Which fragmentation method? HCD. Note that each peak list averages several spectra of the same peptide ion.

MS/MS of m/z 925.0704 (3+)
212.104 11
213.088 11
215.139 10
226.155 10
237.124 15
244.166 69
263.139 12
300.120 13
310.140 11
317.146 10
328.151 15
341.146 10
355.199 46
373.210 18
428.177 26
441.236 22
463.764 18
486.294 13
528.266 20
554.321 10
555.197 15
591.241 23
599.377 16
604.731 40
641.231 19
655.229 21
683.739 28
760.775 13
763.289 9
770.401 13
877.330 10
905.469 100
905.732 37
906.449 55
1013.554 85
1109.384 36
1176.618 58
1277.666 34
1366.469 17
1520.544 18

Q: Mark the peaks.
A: y2 +PK at 244.166, y3 +E at 373.210, y4 +I at 486.294, y5 +L at 599.377, y8++ +PTE at 463.764, y9 +S at 1013.554, y10 +Y at 1176.618, y11 +T at 1277.666, b3 +SPD at 300.120, b4 +Q at 428.177, b5 +Y at 591.241, b7 +GD at 763.289, b8 +N at 877.330, y2-H2O at 226.155, y3-H2O at 355.199, internal PD at 213.088, internal PTE-H2O at 310.140, internal PTE at 328.151, internal PDQ at 341.146, internal PTEL at 441.236, internal PTELI at 554.321

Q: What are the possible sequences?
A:
1. SPDQYGDNC(cam)EVCGATYSPTELIEPK | high, 99%

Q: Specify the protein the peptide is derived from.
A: Methionine--tRNA ligase (metG, P00959), residues 151 to 175.

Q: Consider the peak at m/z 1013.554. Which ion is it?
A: m/z 1013.554: y9, the last 9 residues (SPTELIEPK), charge 1+.

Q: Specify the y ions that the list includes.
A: y2, y3, y4, y5, y8, y9, y10 and y11.